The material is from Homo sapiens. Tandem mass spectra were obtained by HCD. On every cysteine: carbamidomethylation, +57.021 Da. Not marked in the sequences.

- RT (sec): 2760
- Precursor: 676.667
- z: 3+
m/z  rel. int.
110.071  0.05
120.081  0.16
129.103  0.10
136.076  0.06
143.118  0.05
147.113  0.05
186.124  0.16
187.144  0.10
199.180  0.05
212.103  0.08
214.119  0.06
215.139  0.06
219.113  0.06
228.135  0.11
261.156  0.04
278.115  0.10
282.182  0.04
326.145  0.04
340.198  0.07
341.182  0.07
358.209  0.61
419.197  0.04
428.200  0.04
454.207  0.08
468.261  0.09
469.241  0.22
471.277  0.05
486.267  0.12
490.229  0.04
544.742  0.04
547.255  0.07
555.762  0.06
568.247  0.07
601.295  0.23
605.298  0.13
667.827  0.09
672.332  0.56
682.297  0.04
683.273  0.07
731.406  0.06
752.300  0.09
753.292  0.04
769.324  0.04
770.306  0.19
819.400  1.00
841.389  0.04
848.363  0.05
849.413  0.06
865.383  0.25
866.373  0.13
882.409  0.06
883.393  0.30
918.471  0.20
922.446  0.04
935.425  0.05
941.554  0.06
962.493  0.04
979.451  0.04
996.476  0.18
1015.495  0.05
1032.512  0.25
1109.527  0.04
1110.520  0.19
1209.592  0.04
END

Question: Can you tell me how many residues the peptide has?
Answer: 18 residues in total.

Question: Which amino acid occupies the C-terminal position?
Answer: Residue: lysine (K).

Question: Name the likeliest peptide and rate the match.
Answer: STHQNN[Deamidated]SLLNVFADQPNK
P(correct): 0.90
Next best: STHQN[Deamidated]NSLLNVFADQPNK (confidence 0.05)
Same sequence; the site is what is uncertain.

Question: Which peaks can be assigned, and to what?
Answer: 110.071 -> imm. H | 120.081 -> imm. F | 129.103 -> y1-H2O | 147.113 -> y1 | 186.124 -> NV-CO internal | 212.103 -> PN internal | 214.119 -> NV internal | 219.113 -> FA internal | 228.135 -> LN internal | 261.156 -> y2 | 326.145 -> b3 | 340.198 -> y3-H2O | 341.182 -> y3-NH3 | 358.209 -> y3 | 454.207 -> b4 | 468.261 -> y4-H2O | 469.241 -> y4-NH3 | 486.267 -> y4 | 490.229 -> b9-NH3++ | 547.255 -> b10-NH3++ | 555.762 -> b10++ | 568.247 -> b5 | 601.295 -> y5 | 605.298 -> b11++ | 672.332 -> y6 | 683.273 -> b6 | 752.300 -> b7-H2O | 770.306 -> b7 | 819.400 -> y7 | 865.383 -> b8-H2O | 866.373 -> b8-NH3 | 883.393 -> b8 | 918.471 -> y8 | 979.451 -> b9-NH3 | 996.476 -> b9 | 1015.495 -> y9-NH3 | 1032.512 -> y9 | 1110.520 -> b10 | 1209.592 -> b11

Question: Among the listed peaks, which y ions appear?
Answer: y1, y2, y3, y4, y5, y6, y7, y8 and y9.

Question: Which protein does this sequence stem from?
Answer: AMSH-like protease (STAMBPL1, Q96FJ0), residues 215 to 232.